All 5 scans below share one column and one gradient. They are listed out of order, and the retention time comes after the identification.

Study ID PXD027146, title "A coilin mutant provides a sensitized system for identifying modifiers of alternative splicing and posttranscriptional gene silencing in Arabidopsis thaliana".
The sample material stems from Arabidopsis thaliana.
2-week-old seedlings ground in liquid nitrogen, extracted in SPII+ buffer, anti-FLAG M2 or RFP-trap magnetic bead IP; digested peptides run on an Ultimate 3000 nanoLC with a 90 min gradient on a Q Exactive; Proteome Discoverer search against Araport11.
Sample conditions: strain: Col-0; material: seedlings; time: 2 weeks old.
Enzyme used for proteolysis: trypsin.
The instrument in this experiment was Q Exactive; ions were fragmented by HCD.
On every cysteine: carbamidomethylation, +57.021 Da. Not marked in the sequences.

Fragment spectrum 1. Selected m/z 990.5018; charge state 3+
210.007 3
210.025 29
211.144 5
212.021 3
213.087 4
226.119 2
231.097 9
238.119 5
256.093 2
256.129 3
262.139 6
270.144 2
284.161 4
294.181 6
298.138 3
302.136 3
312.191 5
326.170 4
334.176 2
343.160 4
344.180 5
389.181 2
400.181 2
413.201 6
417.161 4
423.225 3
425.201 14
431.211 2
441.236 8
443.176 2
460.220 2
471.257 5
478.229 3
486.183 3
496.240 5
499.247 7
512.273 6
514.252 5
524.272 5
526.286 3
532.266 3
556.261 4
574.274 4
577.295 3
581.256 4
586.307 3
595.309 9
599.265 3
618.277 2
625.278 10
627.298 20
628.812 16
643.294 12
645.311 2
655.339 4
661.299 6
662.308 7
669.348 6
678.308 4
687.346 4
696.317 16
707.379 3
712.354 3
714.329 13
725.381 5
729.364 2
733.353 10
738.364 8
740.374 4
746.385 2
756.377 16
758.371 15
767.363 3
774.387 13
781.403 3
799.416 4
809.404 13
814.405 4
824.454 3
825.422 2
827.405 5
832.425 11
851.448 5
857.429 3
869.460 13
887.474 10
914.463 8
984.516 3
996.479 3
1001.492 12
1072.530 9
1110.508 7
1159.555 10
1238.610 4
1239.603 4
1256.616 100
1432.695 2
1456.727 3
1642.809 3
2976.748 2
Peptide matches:
#1 SLTETELLPITEADSIPSASGVYAVYDK: 0.99
Fragment ions: 262.139 is y2 | 425.201 is y3 | 524.272 is y4 | 595.309 is y5 | 758.371 is y6 | 857.429 is y7 | 914.463 is y8 | 1001.492 is y9 | 1072.530 is y10 | 1159.555 is y11 | 1256.616 is y12 | 628.812 is y12^2 | 1456.727 is y14 | 1642.809 is y16 | 431.211 is b4 | 532.266 is b5 | 661.299 is b6 | 774.387 is b7 | 887.474 is b8 | 984.516 is b9 | 577.295 is y5-H2O | 1238.610 is y12-H2O | 1239.603 is y12-NH3 | 284.161 is b3-H2O | 413.201 is b4-H2O | 514.252 is b5-H2O | 643.294 is b6-H2O | 756.377 is b7-H2O | 869.460 is b8-H2O | 211.144 is LP internal | 213.087 is TE-H2O internal | 231.097 is TE internal | 238.119 is PSA-H2O internal | 256.129 is PSA internal | 294.181 is PIT-H2O internal | 302.136 is TEA internal | 312.191 is PIT internal | 326.170 is LTE-H2O internal | 334.176 is VYA internal | 343.160 is PSAS internal | 344.180 is LTE internal | 400.181 is PSASG internal | 417.161 is TEAD internal | 441.236 is PITE internal | 499.247 is PSASGV internal | 512.273 is PITEA internal | 627.298 is PITEAD internal
Retention time: 54.0 min

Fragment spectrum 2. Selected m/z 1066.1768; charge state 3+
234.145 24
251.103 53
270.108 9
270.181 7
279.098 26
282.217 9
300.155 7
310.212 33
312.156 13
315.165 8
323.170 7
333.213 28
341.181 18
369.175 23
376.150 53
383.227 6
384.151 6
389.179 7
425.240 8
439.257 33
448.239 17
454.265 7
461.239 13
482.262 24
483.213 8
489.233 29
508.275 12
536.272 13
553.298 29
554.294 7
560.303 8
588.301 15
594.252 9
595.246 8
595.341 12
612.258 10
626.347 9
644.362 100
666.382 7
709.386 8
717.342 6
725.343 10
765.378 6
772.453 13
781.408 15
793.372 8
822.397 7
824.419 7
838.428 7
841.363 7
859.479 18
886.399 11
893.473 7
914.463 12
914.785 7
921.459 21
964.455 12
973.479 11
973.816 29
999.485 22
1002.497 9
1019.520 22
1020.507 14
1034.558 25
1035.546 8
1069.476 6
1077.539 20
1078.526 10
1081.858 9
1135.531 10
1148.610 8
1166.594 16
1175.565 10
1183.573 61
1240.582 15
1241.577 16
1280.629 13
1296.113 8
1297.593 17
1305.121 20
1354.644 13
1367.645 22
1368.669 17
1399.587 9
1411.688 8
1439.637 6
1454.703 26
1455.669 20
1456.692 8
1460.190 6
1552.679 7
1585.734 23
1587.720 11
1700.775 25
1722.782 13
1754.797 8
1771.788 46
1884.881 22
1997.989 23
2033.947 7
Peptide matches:
#1 DYPLVENPDGVLIADMSSNFCSKPVDVSK: 0.99
Fragment ions: 234.145 is y2 | 333.213 is y3 | 448.239 is y4 | 644.362 is y6 | 772.453 is y7 | 859.479 is y8 | 1019.520 is y9 | 1166.594 is y10 | 1280.629 is y11 | 1367.645 is y12 | 1454.703 is y13 | 1585.734 is y14 | 793.372 is y14^2 | 1700.775 is y15 | 1771.788 is y16 | 886.399 is y16^2 | 1884.881 is y17 | 1997.989 is y18 | 999.485 is y18^2 | 1077.539 is y20^2 | 1183.573 is y22^2 | 1240.582 is y23^2 | 1305.121 is y24^2 | 1354.644 is y25^2 | 973.479 is y27^3 | 279.098 is b2 | 376.150 is b3 | 489.233 is b4 | 588.301 is b5 | 717.342 is b6 | 626.347 is y6-H2O | 1002.497 is y9-NH3 | 1754.797 is y16-NH3 | 1296.113 is y24-H2O^2 | 251.103 is a2 | 461.239 is a4 | 560.303 is a5 | 270.108 is PDG internal | 270.181 is GVL internal | 300.155 is IAD internal | 310.212 is PLV internal | 312.156 is PVD internal | 369.175 is PDGV internal | 384.151 is NPDG internal | 439.257 is PLVE internal | 482.262 is PDGVL internal | 553.298 is PLVEN internal | 595.341 is PDGVLI internal | 973.816 is y27^3 13C
Retention time: 53.3 min

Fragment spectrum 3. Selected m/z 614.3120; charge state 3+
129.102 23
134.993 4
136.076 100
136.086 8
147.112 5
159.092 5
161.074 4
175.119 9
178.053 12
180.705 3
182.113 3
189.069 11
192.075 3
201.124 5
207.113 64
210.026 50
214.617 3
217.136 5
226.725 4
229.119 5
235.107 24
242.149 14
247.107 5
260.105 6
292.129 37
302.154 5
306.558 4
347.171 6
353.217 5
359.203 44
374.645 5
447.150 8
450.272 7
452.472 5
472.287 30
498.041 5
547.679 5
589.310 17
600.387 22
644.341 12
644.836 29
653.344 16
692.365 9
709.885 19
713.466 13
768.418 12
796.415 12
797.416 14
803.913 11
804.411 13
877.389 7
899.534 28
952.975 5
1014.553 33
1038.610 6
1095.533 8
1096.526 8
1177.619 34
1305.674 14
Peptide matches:
#1 YAGMLQYDGELKLPSR: 0.99
Fragment ions: 175.119 is y1 | 359.203 is y3 | 472.287 is y4 | 600.387 is y5 | 713.466 is y6 | 899.534 is y8 | 450.272 is y8^2 | 1014.553 is y9 | 1177.619 is y10 | 589.310 is y10^2 | 1305.674 is y11 | 653.344 is y11^2 | 709.885 is y12^2 | 803.913 is y14^2 | 235.107 is b2 | 292.129 is b3 | 644.341 is y11-H2O^2 | 644.836 is y11-NH3^2 | 207.113 is a2 | 161.074 is GM-CO internal | 189.069 is GM internal | 242.149 is LQ internal | 260.105 is AGM internal | 302.154 is GML internal | 136.076 is Imm-Y | 804.411 is y14^2 13C
Retention time: 40.7 min

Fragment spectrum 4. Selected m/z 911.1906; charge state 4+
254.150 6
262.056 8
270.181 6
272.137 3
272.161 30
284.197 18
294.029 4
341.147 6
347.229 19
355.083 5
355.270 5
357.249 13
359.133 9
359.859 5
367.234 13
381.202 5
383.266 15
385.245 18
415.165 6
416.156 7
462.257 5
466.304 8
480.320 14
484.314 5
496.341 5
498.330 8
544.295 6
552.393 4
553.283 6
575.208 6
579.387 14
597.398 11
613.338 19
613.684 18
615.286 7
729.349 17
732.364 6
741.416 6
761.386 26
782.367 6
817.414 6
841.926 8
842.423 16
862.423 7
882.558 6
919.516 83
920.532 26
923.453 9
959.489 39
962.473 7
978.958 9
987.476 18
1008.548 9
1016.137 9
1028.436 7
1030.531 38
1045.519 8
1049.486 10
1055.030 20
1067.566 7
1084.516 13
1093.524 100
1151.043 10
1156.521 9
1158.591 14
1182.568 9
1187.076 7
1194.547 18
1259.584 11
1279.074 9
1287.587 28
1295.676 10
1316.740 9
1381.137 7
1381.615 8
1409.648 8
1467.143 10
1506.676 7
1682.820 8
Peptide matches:
#1 TIGLIVLDGWGESDPDQYNCIHKAPTPAMDSLK: 0.90
Fragment ions: 347.229 is y3 | 462.257 is y4 | 761.386 is y7 | 381.202 is y7^2 | 959.489 is y9 | 1030.531 is y10 | 1295.676 is y12 | 1682.820 is y15 | 841.926 is y15^2 | 923.453 is y16^2 | 987.476 is y17^2 | 1093.524 is y19^2 | 729.349 is y19^3 | 1151.043 is y20^2 | 1194.547 is y21^2 | 1287.587 is y23^2 | 272.161 is b3 | 385.245 is b4 | 498.330 is b5 | 597.398 is b6 | 978.958 is y17-NH3^2 | 1084.516 is y19-H2O^2 | 1279.074 is y23-NH3^2 | 254.150 is b3-H2O | 367.234 is b4-H2O | 480.320 is b5-H2O | 579.387 is b6-H2O | 357.249 is a4 | 284.197 is IGL internal | 341.147 is PDQ internal | 359.133 is DGW internal | 383.266 is GLIV internal | 415.165 is PAMD internal | 416.156 is DGWG internal | 842.423 is y15^2 13C
Retention time: 48.4 min

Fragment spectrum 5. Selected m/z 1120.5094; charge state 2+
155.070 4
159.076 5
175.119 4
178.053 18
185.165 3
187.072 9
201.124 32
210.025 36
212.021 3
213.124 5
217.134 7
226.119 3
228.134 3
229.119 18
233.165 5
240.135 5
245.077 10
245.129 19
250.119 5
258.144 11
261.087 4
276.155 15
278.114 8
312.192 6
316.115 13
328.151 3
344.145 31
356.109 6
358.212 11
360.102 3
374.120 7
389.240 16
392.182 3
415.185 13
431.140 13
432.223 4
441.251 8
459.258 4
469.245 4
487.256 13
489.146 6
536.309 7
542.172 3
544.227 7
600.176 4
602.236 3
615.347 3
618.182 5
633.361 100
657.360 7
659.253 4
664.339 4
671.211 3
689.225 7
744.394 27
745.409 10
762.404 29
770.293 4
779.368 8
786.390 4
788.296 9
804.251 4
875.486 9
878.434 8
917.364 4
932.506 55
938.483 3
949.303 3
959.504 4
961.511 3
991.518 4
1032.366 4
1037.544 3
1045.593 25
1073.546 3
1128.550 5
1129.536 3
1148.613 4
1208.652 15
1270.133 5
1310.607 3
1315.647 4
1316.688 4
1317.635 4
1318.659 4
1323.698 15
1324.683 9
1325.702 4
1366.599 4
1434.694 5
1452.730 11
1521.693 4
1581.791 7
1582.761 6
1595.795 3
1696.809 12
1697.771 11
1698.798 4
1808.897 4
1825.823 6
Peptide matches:
#1 DIDAEDEEDYLGIEPFIEK: 0.99
Fragment ions: 276.155 is y2 | 389.240 is y3 | 536.309 is y4 | 633.361 is y5 | 762.404 is y6 | 875.486 is y7 | 932.506 is y8 | 1045.593 is y9 | 1208.652 is y10 | 1323.698 is y11 | 1452.730 is y12 | 1696.809 is y14 | 1825.823 is y15 | 229.119 is b2 | 344.145 is b3 | 415.185 is b4 | 544.227 is b5 | 659.253 is b6 | 788.296 is b7 | 1032.366 is b9 | 258.144 is y2-H2O | 615.347 is y5-H2O | 744.394 is y6-H2O | 770.293 is b7-H2O | 201.124 is a2 | 159.076 is DA-CO internal | 187.072 is DA internal | 217.134 is PF-CO internal | 245.077 is ED internal | 245.129 is PF internal | 316.115 is DAE internal | 356.109 is EDE-H2O internal | 358.212 is PFI internal | 374.120 is EDE internal | 392.182 is DYL internal | 431.140 is DAED internal | 487.256 is IEPF internal | 489.146 is DEED internal
Retention time: 54.8 min